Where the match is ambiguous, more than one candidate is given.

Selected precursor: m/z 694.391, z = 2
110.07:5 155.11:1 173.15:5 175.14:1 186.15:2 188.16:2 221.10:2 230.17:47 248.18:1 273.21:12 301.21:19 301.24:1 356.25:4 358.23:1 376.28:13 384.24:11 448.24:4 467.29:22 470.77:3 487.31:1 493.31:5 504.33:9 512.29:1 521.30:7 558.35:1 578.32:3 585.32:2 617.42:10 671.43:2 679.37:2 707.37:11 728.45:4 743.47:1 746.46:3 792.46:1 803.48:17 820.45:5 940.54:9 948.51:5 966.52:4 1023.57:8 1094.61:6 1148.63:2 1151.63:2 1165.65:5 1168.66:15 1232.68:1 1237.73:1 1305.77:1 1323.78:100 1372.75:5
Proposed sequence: (tmt)-AM(ox)HGELQK(tmt)
Match confidence: very high
Alternative assignments: none
Chemical formula: C54[13C]8H104N14[15N]2O17S
Calculated mass: 1386.7695 Da
Backbone bonds with an ion: 7 of 7
From protein: DNA-dependent protein kinase catalytic subunit (PRKDC, P78527)
Residues: 3068-3075
Protein's organism: Homo sapiens
Measured neutral mass: 1386.767 Da
Order not fixed by the main ion series: none
Fragment ions:
immonium H: 110.07
whole tag: 230.17
a1+: 273.21
b1+: 301.21
y1+: 376.28
b2-CH4SO+: 384.24
b2+: 448.24
y6++: 470.77
y2-NH3+: 487.31
y2+: 504.33
b3-CH4SO+: 521.30
b4-CH4SO+: 578.32
y3+: 617.42
b5-CH4SO+: 707.37
y4-H2O+: 728.45
y4+: 746.46
y5+: 803.48
b6-CH4SO+: 820.45
y6+: 940.54
b7-CH4SO+: 948.51
y7-CH4SO+: 1023.57

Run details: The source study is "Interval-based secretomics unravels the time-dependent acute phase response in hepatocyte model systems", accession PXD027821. Taxon: Homo sapiens. Secretomes dried, processed by SP3, digested with trypsin/LysC, TMT-labelled, pooled, high-pH reversed-phase fractionated into 8 fractions; nanoLC C18 50 cm, DDA on Q Exactive Plus or Orbitrap Fusion Lumos. Recorded for this sample: material: secretome (cell culture supernatant). Digested with trypsin.